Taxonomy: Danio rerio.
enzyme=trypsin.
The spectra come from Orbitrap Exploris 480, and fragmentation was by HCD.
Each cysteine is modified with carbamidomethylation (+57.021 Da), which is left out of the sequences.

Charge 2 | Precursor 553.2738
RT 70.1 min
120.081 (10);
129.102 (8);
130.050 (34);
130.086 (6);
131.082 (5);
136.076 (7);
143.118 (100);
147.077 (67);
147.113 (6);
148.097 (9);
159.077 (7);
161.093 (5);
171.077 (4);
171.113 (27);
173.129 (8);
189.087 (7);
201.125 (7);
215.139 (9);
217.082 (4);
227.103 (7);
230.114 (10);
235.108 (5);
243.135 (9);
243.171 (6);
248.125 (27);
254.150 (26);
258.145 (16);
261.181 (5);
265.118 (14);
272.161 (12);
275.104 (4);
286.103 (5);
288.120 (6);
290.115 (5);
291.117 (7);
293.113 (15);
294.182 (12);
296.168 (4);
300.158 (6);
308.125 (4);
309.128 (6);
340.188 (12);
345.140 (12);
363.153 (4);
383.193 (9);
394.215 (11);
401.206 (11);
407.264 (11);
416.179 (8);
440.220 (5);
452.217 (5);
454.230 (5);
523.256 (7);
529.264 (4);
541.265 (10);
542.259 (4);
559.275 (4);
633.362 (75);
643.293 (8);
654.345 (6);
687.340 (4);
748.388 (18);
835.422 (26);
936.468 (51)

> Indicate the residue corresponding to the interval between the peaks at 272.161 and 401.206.
Subtraction gives 129.045, which matches the residue mass of glutamate (E) (129.043).

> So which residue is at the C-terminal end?
Residue: glutamine (Q).

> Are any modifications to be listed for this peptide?
No modifications to list.

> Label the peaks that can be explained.
y1-NH3 = 130.050 | a2 = 131.082 | y1 = 147.077 | b2 = 159.077 | y2-H2O = 230.114 | y2 = 248.125 | b3-H2O = 254.150 | b3 = 272.161 | int(EGT) = 288.120 | int(LEG) = 300.158 | y3-H2O = 345.140 | y3 = 363.153 | b4-H2O = 383.193 | b4 = 401.206 | y4-H2O = 416.179 | b5-H2O = 440.220 | y5-H2O = 529.264 | b6-H2O = 541.265 | b6 = 559.275 | b7-H2O = 654.345 | y7-H2O = 687.340

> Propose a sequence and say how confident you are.
ASLEGTLADTQ (confidence 0.99)

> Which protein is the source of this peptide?
Keratin 91 (krt91, Q6DHB6), residues 341 to 351 (not unique: other genes encoding it, 4).

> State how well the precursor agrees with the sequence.
Taking 553.2722 as the calculated m/z, the error equals +2.9 ppm.

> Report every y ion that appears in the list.
y1, y2 and y3.